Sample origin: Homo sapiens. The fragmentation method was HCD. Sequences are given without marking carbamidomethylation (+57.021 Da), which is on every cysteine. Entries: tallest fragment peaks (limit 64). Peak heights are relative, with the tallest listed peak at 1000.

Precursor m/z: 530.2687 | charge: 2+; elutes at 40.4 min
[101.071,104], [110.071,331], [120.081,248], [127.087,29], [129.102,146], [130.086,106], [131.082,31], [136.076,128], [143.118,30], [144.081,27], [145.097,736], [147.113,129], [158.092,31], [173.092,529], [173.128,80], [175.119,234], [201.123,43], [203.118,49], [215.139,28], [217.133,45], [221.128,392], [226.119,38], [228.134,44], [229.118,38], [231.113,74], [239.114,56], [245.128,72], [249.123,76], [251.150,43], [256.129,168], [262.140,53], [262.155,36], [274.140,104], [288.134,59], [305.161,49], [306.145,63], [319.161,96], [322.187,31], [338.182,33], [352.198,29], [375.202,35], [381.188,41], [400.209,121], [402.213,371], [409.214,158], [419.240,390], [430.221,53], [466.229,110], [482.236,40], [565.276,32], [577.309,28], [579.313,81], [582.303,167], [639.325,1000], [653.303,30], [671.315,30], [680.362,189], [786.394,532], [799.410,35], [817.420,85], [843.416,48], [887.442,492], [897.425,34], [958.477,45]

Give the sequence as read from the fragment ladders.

The precursor at m/z 530.2687 with charge 2+ has a neutral mass of 1058.523 Da.

y-ion series, C-terminus onward, starting at 19.018 (water plus a proton):
y1 175.119: +156.101 = R
y2 322.187: +147.068 = F
y3 419.240: +97.053 = P
y4 582.303: +163.063 = Y
y5 639.325: +57.022 = G
y6 786.394: +147.069 = F
y7 887.442: +101.048 = T
y8 958.477: +71.035 = A
Final y -> MH+: 101.05 = T

From a start of one proton (1.007), the b ions read from the N-terminal end:
b2 173.092: +172.085 = a gap (could be A + T, in either order)
b3 274.140: +101.048 = T

The matching sequence is TATFGYPFR, which has a calculated mass of 1058.519 Da.

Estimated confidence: 99%
Annotated peaks:
- 639.325: y5
- 145.097: a2
- 786.394: y6
- 173.092: b2
- 887.442: y7
- 221.128: internal-TF-28
- 419.240: y3
- 402.213: y3-17
- 120.081: Imm-F
- 175.119: y1
- 256.129: b3-18
- 582.303: y4
- 136.076: Imm-Y
- 274.140: b3
- 249.123: internal-TF
- 231.113: internal-TF-18
- 245.128: internal-PF
- 306.145: internal-TFG
- 288.134: internal-TFG-18
- 305.161: y2-17
- 217.133: internal-PF-28
- 958.477: y8
- 565.276: y4-17
- 158.092: y1-17
- 322.187: y2